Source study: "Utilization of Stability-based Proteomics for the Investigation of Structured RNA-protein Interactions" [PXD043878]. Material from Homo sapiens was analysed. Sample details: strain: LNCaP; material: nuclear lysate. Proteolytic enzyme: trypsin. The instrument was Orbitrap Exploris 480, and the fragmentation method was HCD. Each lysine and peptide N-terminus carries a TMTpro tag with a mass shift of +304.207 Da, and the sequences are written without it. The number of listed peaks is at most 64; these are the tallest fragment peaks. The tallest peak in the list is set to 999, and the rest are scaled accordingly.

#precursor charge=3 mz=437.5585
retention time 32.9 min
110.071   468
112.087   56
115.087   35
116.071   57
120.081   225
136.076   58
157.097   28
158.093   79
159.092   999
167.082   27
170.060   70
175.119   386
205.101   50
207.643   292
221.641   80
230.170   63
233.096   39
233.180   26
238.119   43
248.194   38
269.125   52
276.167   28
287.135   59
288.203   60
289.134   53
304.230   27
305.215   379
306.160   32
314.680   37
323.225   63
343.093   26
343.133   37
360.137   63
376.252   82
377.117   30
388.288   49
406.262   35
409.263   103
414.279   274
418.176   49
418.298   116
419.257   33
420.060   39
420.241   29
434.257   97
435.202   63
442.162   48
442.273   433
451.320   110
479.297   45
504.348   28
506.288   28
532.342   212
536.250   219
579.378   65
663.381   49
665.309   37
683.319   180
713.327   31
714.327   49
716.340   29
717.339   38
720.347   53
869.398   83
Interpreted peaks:
- y1 +R, 175.119
- y3 +ME, 435.202
- y4 +T, 536.250
- y5 +F, 683.319
- y6 +W, 869.398
- b1 +H, 442.273
- b1 2+, 221.641
- b2 2+ +W, 314.680
- y1-NH3, 158.093
- y2-NH3, 287.135
- y3-NH3, 418.176
- y5-H2O, 665.309
- a1, 414.279
- int. TM-CO, 205.101
- int. TM, 233.096
- H immonium, 110.071
- R-NH3 immonium, 112.087
- F immonium, 120.081
- W immonium, 159.092
- whole tag, 305.215
Match: HWFTMER
Confidence: very high
Elemental formula: C54[13C]7H88N14[15N]2O14S
Calculated mass: 1309.6562 Da
Share of listed intensity explained: 62%
Bond coverage: 5 of 6
Stretches of unproven order: M5-E6